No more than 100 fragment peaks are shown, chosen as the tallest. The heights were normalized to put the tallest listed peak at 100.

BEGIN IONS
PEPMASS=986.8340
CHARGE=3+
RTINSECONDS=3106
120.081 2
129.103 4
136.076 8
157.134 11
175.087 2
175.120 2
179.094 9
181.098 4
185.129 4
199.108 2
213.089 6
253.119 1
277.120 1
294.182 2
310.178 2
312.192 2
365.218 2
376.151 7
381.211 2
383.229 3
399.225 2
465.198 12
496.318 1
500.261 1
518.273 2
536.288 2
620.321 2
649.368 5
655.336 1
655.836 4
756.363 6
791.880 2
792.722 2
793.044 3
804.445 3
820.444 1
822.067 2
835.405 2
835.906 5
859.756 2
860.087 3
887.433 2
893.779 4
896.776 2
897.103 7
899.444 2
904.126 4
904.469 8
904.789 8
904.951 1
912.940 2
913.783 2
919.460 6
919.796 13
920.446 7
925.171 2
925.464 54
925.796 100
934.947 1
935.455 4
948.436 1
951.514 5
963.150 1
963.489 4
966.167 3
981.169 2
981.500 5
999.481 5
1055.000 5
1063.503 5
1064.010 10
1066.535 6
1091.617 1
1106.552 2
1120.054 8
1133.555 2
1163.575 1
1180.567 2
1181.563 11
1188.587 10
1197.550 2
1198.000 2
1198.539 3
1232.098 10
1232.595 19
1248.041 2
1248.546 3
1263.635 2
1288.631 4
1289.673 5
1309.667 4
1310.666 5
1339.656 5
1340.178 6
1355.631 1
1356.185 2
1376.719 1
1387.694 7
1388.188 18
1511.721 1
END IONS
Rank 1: ALPTLSHIQEAQSAW(ox)KDDFALNSMLR
Estimated confidence: very high, 99%
Modifications: oxidation on W15
Elemental formula: C130H204N36O41S
Calculated monoisotopic mass: 2957.4705 Da
Cleavages seen: 20 of 25
Protein: Probable splicing factor YJU2B (YJU2B, P13994)
Location: 162-187
Order taken from the database: P3-T4, A20-L21, N22-L25
Annotated peaks:
y(1) +R 175.120
y(5) 620.321
y(7) +AL 804.445
y(8) +F 951.514
y(9) +D 1066.535
y(10) +D 1181.563
y(11) +K 1309.667
y(11)(2+) 655.336
y(12) +W(ox) 1511.721
y(12)(2+) 756.363
y(13)(2+) +A 791.880
y(14)(2+) +S 835.405
y(15)(2+) +Q 899.444
y(16)(2+) +A 934.947
y(17)(2+) +E 999.481
y(18)(2+) +Q 1063.503
y(19)(2+) +I 1120.054
y(20)(2+) +H 1188.587
y(21)(2+) +S 1232.098
y(22)(2+) +L 1288.631
y(24)(2+) +PT 1387.694
y(24)(3+) 925.464
y(25)(3+) +L 963.150
b(2) +AL 185.129
b(4) +PT 383.229
b(5) +L 496.318
b(12) 1289.673
b(13) +S 1376.719
y(18)-17(2+) 1055.000
b(4)-18 365.218
a(2) 157.134
parent-17(3+) 981.169
int. LPT-18 294.182
int. LPT 312.192
int. PTLS 399.225
int. PTLSH 536.288
int. PTLSHI 649.368
immonium F 120.081
y(24)(3+)+i 925.796
y(25)(3+)+i 963.489
parent-17(3+)+i 981.500
y(18)(2+)+i 1064.010
y(21)(2+)+i 1232.595
y(11)+i 1310.666
y(24)(2+)+i 1388.188

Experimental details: Sampled organism(s): Homo sapiens. Proteolysis: trypsin. Fragmentation = HCD.